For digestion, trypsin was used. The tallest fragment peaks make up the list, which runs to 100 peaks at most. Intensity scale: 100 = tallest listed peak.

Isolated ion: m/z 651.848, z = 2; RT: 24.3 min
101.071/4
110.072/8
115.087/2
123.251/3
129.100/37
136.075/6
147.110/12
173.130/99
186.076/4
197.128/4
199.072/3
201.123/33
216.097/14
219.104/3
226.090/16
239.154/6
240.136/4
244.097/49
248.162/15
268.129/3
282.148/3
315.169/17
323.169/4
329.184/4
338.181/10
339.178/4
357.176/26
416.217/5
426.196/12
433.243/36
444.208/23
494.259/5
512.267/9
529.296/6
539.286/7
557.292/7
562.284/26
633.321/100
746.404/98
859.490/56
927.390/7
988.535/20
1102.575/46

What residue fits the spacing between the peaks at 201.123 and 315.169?
The match is asparagine (N): gap 114.046, residue mass 114.043.

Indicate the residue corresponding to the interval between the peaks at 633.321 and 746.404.
It works out to 113.083, which fits leucine or isoleucine (L/I) (residue mass 113.084).

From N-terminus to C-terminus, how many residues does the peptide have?
It has 12 residues.

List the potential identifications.
SINELIAEGQTK (high, 99%)

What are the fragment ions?
633.321: y_6, 173.130: a_2, 746.404: y_7, 859.490: y_8, 1102.575: y_10, 433.243: y_4, 201.123: b_2, 562.284: y_5, 357.176: INE internal, 444.208: b_4, 988.535: y_9, 315.169: b_3, 248.162: y_2, 147.110: y_1, 426.196: b_4-H2O, 557.292: b_5, 539.286: b_5-H2O, 529.296: a_5, 416.217: y_4-NH3, 101.071: immonium Q

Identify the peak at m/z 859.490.
The peak at m/z 859.490 belongs to y_8, i.e. the last 8 residues (LIAEGQTK), charge 1+.